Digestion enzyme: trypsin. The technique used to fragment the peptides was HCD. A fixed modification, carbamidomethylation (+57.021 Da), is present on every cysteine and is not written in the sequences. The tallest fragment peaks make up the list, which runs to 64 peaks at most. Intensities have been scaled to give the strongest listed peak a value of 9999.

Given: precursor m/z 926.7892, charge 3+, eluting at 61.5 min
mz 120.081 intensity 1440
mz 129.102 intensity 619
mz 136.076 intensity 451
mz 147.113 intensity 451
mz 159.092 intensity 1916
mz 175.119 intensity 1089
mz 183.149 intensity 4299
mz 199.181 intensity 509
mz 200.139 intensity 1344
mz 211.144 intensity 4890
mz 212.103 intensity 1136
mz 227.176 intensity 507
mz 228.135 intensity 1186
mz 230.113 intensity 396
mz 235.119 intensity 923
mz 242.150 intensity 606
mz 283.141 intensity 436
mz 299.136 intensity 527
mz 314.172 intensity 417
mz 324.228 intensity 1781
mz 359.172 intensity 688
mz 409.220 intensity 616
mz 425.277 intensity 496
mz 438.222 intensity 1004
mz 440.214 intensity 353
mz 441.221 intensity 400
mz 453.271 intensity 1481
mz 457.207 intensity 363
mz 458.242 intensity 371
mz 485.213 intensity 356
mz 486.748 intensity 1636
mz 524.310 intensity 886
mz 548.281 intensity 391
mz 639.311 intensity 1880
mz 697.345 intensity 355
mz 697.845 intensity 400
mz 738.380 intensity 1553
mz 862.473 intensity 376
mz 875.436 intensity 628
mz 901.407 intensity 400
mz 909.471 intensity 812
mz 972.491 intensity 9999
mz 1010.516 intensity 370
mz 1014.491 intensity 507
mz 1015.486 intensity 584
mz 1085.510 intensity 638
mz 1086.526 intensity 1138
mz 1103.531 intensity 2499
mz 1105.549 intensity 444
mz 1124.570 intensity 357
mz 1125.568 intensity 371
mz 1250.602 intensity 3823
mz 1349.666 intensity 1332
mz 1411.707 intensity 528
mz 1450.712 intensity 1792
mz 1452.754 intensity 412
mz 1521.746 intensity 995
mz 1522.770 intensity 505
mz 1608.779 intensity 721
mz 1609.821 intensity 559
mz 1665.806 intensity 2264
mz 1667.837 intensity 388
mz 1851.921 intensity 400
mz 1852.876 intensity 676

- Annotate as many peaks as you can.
  * 175.119 = y1
* 409.220 = y3
* 639.311 = y5
* 738.380 = y6
* 875.436 = y7
* 438.222 = y7++
* 972.491 = y8
* 486.748 = y8++
* 1103.531 = y9
* 1250.602 = y10
* 1349.666 = y11
* 1450.712 = y12
* 1521.746 = y13
* 1608.779 = y14
* 1665.806 = y15
* 211.144 = b2
* 324.228 = b3
* 453.271 = b4
* 524.310 = b5
* 1085.510 = y9-H2O
* 909.471 = b10-H2O
* 183.149 = a2
* 425.277 = a4
* 199.181 = internal LL-CO
* 212.103 = internal AGT-H2O
* 227.176 = internal LL
* 230.113 = internal AGT
* 235.119 = internal PH
* 314.172 = internal LEA
* 120.081 = Imm-F
* 136.076 = Imm-Y
* 159.092 = Imm-W

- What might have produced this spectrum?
  - PLLEAGTSGTWGSATVFMPHVTEAYR: firm, 99%

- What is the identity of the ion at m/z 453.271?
  mz=453.271; ion=b4; description=the first 4 residues (PLLE), charge 1+

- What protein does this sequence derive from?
  Ubiquitin-like modifier-activating enzyme 7 (UBA7, P41226), residues 558 to 583.